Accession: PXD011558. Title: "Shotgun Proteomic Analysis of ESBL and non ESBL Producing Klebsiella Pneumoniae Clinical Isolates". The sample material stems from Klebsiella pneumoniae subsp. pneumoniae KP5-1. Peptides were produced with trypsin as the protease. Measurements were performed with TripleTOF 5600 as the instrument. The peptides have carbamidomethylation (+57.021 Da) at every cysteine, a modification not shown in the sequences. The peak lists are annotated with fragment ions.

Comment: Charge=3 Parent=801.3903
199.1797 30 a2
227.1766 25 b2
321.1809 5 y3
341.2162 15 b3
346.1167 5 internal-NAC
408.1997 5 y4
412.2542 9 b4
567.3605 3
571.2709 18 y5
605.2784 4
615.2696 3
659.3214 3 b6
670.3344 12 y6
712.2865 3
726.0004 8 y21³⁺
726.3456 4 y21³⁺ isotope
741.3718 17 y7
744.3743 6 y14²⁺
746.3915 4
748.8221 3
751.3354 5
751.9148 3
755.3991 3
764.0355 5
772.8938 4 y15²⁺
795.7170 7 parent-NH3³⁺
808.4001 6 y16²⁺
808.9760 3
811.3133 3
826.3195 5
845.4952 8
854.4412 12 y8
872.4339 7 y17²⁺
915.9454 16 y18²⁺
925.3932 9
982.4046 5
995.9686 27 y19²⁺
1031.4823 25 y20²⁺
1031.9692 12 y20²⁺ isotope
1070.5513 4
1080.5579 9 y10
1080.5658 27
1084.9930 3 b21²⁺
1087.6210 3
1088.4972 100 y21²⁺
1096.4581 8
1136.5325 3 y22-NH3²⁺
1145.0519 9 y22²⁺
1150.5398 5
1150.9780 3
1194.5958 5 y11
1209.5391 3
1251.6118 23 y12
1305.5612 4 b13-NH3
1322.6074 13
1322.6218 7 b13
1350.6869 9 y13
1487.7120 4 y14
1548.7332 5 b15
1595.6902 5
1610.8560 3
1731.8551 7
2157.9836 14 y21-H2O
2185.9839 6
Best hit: IINACSQAGHVGNPELAVYSSSK
Assignment confidence: almost certain, 99%
Bond coverage: 20 of 22 | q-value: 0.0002 | Measured neutral mass: 2401.149 Da | Order not shown by the fragments: P14-E15, S22-K23